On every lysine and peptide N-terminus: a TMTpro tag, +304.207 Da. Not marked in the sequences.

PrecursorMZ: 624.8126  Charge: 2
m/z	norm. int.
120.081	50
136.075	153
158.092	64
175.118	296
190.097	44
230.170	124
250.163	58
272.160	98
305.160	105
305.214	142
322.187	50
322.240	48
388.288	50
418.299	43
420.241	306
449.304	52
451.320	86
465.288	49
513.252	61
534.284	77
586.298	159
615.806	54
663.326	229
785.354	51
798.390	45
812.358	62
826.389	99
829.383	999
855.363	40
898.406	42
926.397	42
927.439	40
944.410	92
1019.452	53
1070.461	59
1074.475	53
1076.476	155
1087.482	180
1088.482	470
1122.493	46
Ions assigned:
m/z 175.118: y1
m/z 322.187: y2
m/z 586.298: y4
m/z 829.383: y6
m/z 420.241: b1
m/z 534.284: b2
m/z 663.326: b3
m/z 826.389: b4
m/z 927.439: b5
m/z 158.092: y1-NH3
m/z 305.160: y2-NH3
m/z 812.358: y6-NH3
m/z 798.390: a4
m/z 615.806: parent-H2O 2+
m/z 120.081: imm(F)
m/z 136.075: imm(Y)
m/z 305.214: tag ion
What it could be:
- N[Deamidated]NEYTFR	99%
PTMs: deamidation on N1 | Molecular formula: C49[13C]7H82N12[15N]2O18 | Precursor mass error: -0.0 ppm | Share of listed intensity explained: 59% | Bond coverage: 6 of 6 | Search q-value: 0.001 | Source protein: Titin (Ttn, A2ASS6) | Position in protein: 30996-31002 | Species: Mus musculus | Observed mass: 1247.611 Da | Residues whose order the peaks leave open: none

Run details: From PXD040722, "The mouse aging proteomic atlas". The specimen is from Mus musculus. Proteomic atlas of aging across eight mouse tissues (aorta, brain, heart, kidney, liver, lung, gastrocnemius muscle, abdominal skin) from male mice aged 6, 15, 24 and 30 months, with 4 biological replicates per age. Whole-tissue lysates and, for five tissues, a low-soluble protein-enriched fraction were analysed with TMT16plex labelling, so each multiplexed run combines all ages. Recorded for this sample: strain: C57BL/6J; genotype: wild type; mixed in run: ages 6, 15, 24 and 30 months. The proteins underwent trypsin digestion. Mass spectrometer used: Orbitrap Fusion Lumos.